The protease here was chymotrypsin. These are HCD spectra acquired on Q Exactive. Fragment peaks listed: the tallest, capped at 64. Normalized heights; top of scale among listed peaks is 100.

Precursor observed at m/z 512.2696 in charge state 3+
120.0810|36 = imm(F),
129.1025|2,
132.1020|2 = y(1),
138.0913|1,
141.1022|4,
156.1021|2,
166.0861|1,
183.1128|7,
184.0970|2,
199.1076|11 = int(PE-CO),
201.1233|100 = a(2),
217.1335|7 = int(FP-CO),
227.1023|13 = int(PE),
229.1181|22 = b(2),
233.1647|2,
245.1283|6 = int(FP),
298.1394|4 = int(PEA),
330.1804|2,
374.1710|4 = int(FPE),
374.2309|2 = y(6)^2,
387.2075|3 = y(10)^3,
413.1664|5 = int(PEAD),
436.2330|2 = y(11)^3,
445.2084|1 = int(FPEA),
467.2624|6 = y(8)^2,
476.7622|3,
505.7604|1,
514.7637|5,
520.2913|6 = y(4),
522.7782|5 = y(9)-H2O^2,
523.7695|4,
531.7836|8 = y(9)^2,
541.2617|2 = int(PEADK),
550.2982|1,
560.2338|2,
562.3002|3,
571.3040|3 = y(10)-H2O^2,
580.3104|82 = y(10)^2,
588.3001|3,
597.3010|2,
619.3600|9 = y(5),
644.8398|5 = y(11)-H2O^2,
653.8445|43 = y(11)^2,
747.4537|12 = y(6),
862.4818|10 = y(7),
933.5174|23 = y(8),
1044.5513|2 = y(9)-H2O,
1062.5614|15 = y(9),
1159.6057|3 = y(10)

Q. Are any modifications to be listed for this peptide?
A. Modifications to report: none.

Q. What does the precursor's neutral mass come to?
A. (m/z − 1.00728) × 3 = 1533.787 Da.

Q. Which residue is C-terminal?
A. The residue is leucine or isoleucine (L/I).

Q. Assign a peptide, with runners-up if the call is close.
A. DLFPEADKVRTML, probability 99%